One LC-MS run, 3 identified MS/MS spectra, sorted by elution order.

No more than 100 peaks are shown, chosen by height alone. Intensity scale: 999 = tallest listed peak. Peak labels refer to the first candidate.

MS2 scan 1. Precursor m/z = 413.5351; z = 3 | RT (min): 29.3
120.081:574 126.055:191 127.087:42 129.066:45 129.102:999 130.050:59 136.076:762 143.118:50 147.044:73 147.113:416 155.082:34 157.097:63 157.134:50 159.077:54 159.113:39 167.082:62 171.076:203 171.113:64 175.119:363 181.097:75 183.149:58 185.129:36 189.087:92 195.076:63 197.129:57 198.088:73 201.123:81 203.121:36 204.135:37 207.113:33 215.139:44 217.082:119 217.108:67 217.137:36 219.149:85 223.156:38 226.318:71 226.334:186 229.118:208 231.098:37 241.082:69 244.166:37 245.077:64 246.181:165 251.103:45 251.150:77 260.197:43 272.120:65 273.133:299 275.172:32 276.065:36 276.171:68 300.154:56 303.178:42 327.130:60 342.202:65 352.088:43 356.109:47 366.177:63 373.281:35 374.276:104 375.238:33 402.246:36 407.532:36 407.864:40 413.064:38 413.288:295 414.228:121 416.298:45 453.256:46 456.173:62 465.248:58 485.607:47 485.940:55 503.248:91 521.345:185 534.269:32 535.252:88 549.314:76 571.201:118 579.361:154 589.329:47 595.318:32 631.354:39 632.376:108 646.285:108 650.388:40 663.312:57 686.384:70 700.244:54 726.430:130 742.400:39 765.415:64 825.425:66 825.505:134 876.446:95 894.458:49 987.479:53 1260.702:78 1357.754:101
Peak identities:
| m/z | ion |
|---|---|
| 147.113 | y(1) |
| 246.181 | y(2) |
| 374.276 | y(3) |
| 521.345 | y(4) |
| 650.388 | y(5) |
| 765.415 | y(6) |
| 894.458 | y(7) |
| 129.102 | y(1)-18 |
| 632.376 | y(5)-18 |
| 876.446 | y(7)-18 |
| 503.248 | y(8)-18^2 |
| 198.088 | b(2)-18 |
| 327.130 | b(3)-18 |
| 456.173 | b(4)-18 |
| 571.201 | b(5)-18 |
| 700.244 | b(6)-18 |
| 407.532 | precursor-18^3 |
| 407.864 | precursor-17^3 |
| 375.238 | internal FKV |
| 120.081 | Imm-F |
Best hit: QSEEDEFKVK, 99%
PTMs: none
Precursor error: +0.7 ppm

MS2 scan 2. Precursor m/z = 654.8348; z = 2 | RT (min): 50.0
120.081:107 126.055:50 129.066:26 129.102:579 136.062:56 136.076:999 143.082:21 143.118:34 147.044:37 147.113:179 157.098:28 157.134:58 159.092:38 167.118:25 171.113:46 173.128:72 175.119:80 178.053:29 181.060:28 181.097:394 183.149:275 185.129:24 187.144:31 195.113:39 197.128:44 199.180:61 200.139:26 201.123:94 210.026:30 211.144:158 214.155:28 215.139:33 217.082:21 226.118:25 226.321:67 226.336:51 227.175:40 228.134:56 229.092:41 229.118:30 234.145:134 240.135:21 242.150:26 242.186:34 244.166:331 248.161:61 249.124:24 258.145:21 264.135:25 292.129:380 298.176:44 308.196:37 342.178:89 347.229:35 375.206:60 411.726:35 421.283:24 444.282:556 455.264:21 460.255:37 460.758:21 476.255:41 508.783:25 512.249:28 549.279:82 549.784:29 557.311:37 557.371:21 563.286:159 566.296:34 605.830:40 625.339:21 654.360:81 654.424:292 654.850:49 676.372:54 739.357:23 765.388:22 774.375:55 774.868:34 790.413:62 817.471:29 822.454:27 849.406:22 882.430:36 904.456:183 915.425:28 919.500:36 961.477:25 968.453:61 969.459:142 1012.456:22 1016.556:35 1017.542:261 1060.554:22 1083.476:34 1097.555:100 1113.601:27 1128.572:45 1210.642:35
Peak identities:
| m/z | ion |
|---|---|
| 147.113 | y(1) |
| 244.166 | y(2) |
| 375.206 | y(3) |
| 476.255 | y(4) |
| 563.286 | y(5) |
| 676.372 | y(6) |
| 790.413 | y(7) |
| 904.456 | y(8) |
| 1017.542 | y(9) |
| 292.129 | b(2) |
| 129.102 | y(1)-18 |
| 1128.572 | y(10)-17 |
| 264.135 | a(2) |
| 342.178 | internal INN |
| 455.264 | internal INNI |
| 136.076 | Imm-Y |
Best hit: YQINNISTMPK, 99%
PTMs: none
Precursor error: +0.5 ppm
Protein: Tight junction protein ZO-1 (Tjp1, A0A0G2K2P5)

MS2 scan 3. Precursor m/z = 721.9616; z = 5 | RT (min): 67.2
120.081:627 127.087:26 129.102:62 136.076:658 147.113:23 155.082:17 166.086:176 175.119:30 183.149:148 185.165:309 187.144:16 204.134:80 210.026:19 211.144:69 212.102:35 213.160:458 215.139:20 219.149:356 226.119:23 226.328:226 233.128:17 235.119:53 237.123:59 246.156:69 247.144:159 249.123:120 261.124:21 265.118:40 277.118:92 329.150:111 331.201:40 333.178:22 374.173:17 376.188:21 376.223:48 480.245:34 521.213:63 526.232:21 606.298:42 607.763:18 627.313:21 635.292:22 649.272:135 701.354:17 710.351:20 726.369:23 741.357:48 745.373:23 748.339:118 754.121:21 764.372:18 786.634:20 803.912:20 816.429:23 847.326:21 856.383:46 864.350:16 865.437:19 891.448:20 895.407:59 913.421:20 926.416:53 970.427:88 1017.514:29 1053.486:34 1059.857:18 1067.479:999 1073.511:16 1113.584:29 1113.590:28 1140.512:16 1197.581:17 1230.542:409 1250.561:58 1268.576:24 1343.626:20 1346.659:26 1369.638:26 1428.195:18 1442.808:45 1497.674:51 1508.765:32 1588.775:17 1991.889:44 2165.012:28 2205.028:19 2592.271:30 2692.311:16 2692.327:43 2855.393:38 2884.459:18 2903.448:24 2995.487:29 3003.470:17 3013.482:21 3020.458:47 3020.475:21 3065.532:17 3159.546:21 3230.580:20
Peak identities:
| m/z | ion |
|---|---|
| 166.086 | y(1) |
| 329.150 | y(2) |
| 635.292 | y(15)^3 |
| 2205.028 | y(18) |
| 3020.458 | y(25) |
| 3230.580 | y(27) |
| 247.144 | b(2) |
| 376.188 | b(3) |
| 3159.546 | b(27)-17 |
| 219.149 | a(2) |
| 374.173 | internal FEP |
| 606.298 | internal PHENK |
| 120.081 | Imm-F |
| 136.076 | Imm-Y |
Best hit: VFEPLPHENKPLTLSSYQTDKEKHDELTYF, 90%
PTMs: none
Precursor error: -0.3 ppm
Protein: Cystatin-B (Cstb, P01041)
Probable second peptide in the scan: VLYPNDNFFEGK, 2+, precursor 721.85. Ions: y(1) 147.113, y(2) 204.134, b(2) 213.160, y(3) 333.178, b(3) 376.223, y(4) 480.245, y(5) 627.313, y(6) 741.357, y(7) 856.383, y(8) 970.427, y(9) 1067.479, y(10) 1230.542, y(11) 1343.626

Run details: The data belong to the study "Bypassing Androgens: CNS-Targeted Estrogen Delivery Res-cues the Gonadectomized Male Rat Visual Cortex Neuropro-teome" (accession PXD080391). The origin of the sample is Rattus norvegicus. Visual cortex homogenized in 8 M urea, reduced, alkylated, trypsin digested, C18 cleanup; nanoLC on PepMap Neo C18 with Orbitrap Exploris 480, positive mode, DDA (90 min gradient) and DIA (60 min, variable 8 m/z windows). Recorded for this sample: strain: Brown Norway; material: visual cortex. The proteins had been digested by trypsin. The mass spectrometer was Orbitrap Exploris 480.